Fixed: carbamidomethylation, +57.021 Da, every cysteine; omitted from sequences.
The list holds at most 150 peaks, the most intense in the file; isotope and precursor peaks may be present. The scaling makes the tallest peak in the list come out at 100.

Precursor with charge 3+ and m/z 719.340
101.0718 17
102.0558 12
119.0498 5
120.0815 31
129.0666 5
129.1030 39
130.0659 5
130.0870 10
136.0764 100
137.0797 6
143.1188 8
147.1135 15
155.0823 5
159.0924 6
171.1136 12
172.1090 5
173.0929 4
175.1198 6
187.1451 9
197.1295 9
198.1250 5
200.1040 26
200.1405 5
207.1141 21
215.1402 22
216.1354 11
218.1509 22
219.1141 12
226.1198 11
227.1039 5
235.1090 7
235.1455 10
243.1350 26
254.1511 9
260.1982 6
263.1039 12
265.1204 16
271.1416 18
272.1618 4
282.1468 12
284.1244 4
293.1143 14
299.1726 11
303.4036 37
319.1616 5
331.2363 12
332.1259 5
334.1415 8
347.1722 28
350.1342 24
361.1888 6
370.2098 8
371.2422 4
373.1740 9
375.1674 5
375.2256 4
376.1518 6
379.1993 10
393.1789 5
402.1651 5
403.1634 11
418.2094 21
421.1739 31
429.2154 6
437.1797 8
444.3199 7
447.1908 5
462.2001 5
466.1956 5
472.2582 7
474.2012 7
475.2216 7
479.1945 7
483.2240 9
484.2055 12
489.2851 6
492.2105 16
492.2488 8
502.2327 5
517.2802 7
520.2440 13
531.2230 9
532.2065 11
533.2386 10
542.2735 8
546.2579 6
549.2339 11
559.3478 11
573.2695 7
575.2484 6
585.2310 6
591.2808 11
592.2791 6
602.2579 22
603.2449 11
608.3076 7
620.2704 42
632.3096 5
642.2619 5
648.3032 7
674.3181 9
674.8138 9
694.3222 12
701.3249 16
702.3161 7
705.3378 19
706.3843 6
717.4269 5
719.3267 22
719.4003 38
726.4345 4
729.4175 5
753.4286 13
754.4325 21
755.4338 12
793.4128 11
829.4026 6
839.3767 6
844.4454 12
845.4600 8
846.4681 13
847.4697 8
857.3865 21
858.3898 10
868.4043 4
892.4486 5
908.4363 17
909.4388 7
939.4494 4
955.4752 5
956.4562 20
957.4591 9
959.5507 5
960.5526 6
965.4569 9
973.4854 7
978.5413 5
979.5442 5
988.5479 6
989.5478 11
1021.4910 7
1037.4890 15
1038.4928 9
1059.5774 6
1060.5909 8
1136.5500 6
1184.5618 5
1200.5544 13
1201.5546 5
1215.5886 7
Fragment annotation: 147.1135 y1 | 218.1509 y2 | 331.2363 y3 | 444.3199 y4 | 559.3478 y5 | 706.3843 y6 | 793.4128 y7 | 908.4363 y8 | 1037.4890 y9 | 1200.5544 y10 | 216.1354 b2 | 379.1993 b3 | 694.3222 b5 | 857.3865 b6 | 956.4562 b7 | 129.1030 y1-H2O | 130.0870 y1-NH3 | 200.1405 y2-H2O | 729.4175 y7-CH4SO | 844.4454 y8-CH4SO | 973.4854 y9-CH4SO | 1136.5500 y10-CH4SO | 198.1250 b2-H2O | 361.1888 b3-H2O | 839.3767 b6-H2O | 479.1945 int. YWE | 642.2619 int. YWEY | 102.0558 immonium E | 136.0764 immonium Y | 159.0924 immonium W | 137.0797 immonium Y 13C | 858.3898 b6 13C | 909.4388 y8 13C | 957.4591 b7 13C | 1038.4928 y9 13C | 1201.5546 y10 13C
Sequence: SKYWEYVYEDSM(ox)DLIAK
Reliability: 99%
Mods: oxidation on M12; Monoisotopic mass: 2154.9820 Da; Backbone bonds with an ion: 14 of 16; Residues whose order the peaks leave open: S1-K2, W4-E5

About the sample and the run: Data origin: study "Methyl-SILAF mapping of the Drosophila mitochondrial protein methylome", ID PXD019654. The sample comes from Drosophila melanogaster. Digestion protease: trypsin. Note that fragmentation was by HCD.